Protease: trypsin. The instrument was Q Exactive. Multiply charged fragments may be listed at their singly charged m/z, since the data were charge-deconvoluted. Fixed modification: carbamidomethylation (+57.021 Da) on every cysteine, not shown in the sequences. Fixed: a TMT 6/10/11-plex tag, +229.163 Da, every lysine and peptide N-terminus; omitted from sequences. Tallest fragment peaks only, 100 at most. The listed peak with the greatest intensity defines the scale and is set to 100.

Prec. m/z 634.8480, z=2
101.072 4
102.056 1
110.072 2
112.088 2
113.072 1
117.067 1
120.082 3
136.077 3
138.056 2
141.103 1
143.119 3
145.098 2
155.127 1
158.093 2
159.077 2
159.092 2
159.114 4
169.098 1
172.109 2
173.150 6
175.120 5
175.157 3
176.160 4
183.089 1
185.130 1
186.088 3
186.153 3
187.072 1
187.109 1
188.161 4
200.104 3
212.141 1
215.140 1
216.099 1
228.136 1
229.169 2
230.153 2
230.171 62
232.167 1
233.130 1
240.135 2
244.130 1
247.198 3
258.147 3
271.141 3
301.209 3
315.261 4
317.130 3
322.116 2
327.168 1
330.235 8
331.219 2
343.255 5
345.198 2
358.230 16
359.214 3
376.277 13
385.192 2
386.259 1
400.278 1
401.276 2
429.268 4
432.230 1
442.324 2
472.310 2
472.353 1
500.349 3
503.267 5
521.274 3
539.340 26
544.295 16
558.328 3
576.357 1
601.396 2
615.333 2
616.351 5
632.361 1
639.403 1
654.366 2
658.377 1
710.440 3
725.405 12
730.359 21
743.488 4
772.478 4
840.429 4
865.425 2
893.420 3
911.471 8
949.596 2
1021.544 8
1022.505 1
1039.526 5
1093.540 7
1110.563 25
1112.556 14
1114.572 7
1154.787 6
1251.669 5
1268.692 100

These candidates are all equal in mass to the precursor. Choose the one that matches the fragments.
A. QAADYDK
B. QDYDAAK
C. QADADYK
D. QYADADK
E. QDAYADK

The peptide is QADADYK (C). Matched b and y ion counts: 8 for A, 4 for B, 12 for C, 4 for D and 6 for E.

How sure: almost certain
Fragment matches: [(376.277, "y1"), (539.340, "y2"), (654.366, "y3"), (725.405, "y4"), (840.429, "y5"), (911.471, "y6"), (358.230, "b1"), (429.268, "b2"), (544.295, "b3"), (615.333, "b4"), (730.359, "b5"), (893.420, "b6"), (330.235, "a1"), (401.276, "a2"), (865.425, "a6"), (1268.692, "precursor"), (101.072, "immonium Q"), (136.077, "immonium Y"), (230.171, "cleaved tag")]